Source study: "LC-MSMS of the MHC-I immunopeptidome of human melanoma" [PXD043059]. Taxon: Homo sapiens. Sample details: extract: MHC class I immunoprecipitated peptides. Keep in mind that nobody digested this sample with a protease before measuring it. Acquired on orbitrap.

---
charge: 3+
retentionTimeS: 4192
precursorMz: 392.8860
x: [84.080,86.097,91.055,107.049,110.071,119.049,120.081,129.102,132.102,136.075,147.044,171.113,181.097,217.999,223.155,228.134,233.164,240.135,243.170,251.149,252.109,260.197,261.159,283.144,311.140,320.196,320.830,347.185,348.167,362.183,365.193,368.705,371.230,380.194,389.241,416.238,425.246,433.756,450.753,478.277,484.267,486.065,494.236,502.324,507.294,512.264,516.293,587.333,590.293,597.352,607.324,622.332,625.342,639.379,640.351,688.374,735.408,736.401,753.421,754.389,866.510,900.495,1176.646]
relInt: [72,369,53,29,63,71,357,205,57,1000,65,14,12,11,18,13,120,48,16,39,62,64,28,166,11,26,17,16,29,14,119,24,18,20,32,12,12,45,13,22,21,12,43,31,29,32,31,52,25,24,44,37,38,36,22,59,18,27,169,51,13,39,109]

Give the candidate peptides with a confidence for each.
YFLNHIEKI
Confidence: confident
Next best: n/a

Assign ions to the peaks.
84.080: imm. K-17, 86.097: imm. L/I, 110.071: imm. H, 120.081: imm. F, 132.102: y1, 136.075: imm. Y, 223.155: internal-HI-28, 228.134: internal-LN, 233.164: internal-FL-28, 243.170: y2-17, 251.149: internal-HI, 252.109: internal-NH, 260.197: y2, 261.159: internal-FL, 283.144: a2, 311.140: b2, 320.196: y5(2+), 362.183: internal-HIE-18, 365.193: internal-LNH, 368.705: y6-17(2+), 371.230: y3-18, 380.194: internal-HIE, 389.241: y3, 425.246: y7-17(2+), 433.756: y7(2+), 478.277: internal-LNHI, 494.236: internal-NHIE, 502.324: y4, 507.294: y8(2+), 512.264: internal-FLNH, 639.379: y5, 735.408: y6-18, 736.401: y6-17, 753.421: y6, 866.510: y7, 1176.646: precursor

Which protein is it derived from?
WW domain-containing transcription regulator protein 1 (WWTR1, Q9GZV5), residues 141 to 149.

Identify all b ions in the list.
b2.

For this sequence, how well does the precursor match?
The expected m/z is 392.8852, making the error +1.9 ppm.

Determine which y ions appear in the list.
y1, y2, y3, y4, y5, y6, y7 and y8.